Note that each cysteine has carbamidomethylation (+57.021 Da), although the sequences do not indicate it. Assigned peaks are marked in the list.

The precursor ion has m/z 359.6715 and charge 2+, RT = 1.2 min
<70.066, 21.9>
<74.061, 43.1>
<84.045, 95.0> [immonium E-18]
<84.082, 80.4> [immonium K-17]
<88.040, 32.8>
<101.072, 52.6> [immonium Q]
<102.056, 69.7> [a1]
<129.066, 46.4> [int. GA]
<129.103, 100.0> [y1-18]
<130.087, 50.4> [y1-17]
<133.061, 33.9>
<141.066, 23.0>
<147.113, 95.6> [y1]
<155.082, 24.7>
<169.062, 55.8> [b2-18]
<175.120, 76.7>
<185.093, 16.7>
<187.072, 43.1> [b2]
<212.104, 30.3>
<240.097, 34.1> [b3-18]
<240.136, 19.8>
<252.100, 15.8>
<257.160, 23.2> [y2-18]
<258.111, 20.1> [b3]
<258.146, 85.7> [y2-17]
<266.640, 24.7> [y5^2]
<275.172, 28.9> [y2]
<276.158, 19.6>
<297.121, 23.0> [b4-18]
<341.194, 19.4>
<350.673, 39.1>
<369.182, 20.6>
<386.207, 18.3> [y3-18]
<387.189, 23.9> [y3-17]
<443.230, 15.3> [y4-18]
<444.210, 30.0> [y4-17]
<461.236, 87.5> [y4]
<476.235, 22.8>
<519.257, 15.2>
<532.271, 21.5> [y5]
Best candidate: EGAGEQK
Reliability: 95%
Alternative assignments: none in contention
Mods: none | Chemical formula: C28H47N9O13 | Calculated mass: 717.3293 Da | Share of listed intensity explained: 70% | From protein: Interleukin enhancer-binding factor 3 (ILF3, Q12906) | Measured neutral mass: 717.328 Da

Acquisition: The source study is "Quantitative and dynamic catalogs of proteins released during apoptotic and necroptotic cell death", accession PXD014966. The origin of the sample is Homo sapiens. The digestion used trypsin. How were the ions fragmented? By HCD.